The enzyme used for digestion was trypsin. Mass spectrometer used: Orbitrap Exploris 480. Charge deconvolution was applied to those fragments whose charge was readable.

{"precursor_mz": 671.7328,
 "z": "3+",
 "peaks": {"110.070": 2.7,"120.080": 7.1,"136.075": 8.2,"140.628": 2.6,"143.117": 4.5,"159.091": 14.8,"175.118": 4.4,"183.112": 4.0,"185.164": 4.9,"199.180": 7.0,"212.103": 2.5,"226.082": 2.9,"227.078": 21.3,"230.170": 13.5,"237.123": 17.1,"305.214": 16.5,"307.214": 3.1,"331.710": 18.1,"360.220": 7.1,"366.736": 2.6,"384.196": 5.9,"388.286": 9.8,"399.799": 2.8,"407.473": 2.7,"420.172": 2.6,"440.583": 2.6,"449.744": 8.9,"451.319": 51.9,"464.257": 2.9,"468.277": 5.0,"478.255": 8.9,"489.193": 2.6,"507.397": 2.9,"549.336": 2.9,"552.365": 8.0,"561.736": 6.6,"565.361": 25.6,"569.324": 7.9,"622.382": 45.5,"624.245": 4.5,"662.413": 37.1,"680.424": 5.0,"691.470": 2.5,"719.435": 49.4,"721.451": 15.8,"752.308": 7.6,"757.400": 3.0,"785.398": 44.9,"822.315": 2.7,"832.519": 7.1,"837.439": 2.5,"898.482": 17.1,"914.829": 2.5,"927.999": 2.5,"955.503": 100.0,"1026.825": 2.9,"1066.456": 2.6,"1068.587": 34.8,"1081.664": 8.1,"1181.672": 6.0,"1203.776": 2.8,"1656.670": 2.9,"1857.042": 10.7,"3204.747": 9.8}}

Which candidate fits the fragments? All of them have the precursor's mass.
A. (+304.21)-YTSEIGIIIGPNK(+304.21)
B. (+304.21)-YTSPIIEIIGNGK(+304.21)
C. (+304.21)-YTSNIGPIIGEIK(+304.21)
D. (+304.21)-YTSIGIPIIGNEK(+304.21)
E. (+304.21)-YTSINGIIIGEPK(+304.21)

Pick A, (+304.21)-YTSEIGIIIGPNK(+304.21).

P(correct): 99%
Interpreted peaks: Y immonium at 136.075 | int PN at 212.103 | cleaved tag at 305.214 | y3++ at 331.710 | y4++ at 360.220 | y1 at 451.319 | b1 at 468.277 | y2 at 565.361 | b2 at 569.324 | y3 at 662.413 | y4 at 719.435 | a4 at 757.400 | b4 at 785.398 | y5 at 832.519 | b5 at 898.482 | b6 at 955.503 | b7 at 1068.587 | b8 at 1181.672